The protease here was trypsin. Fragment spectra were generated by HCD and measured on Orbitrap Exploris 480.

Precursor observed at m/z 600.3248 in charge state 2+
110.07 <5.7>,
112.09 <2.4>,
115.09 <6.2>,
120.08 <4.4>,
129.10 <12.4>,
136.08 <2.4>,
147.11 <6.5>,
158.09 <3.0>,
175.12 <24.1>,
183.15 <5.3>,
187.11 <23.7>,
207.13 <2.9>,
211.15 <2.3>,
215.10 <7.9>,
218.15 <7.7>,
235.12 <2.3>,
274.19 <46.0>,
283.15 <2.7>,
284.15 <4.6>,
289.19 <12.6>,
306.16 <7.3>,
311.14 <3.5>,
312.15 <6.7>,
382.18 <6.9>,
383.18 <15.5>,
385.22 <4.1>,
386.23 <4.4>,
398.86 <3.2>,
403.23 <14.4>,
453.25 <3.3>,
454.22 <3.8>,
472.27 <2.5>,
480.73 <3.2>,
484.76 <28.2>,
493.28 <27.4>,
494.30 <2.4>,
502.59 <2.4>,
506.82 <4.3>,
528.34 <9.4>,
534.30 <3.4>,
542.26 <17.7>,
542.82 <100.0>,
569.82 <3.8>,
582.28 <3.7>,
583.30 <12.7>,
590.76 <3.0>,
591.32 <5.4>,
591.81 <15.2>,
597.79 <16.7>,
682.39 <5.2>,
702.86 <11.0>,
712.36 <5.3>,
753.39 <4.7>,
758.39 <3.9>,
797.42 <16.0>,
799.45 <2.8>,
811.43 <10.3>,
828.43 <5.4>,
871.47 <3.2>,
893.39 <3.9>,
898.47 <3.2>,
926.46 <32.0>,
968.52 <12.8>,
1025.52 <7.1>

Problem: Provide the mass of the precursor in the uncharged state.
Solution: 1198.635 Da. Working: subtract the proton mass 1.00728 from the m/z, then multiply by 2.

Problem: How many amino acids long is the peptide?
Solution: The peptide has 10 residues.

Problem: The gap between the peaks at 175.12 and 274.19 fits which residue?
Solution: For a gap of 99.07, the match is valine (V), with residue mass 99.07.

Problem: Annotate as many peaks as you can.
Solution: 175.12 [y1], 274.19 [y2], 403.23 [y3], 493.28 [y8++], 542.82 [y9++], 215.10 [b2], 682.39 [b6], 797.42 [b7], 926.46 [b8], 1025.52 [b9], 158.09 [y1-NH3], 385.22 [y3-H2O], 871.47 [y7-NH3], 968.52 [y8-NH3], 484.76 [y8-NH3++], 534.30 [y9-NH3++], 187.11 [a2], 898.47 [a8], 591.32 [prec-H2O++], 591.81 [prec-NH3++], 183.15 [internal PI-CO], 211.15 [internal PI], 712.36 [internal PIRTDE], 112.09 [Imm-R-NH3]

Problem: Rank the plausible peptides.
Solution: DVPIRTDEVR, 0.99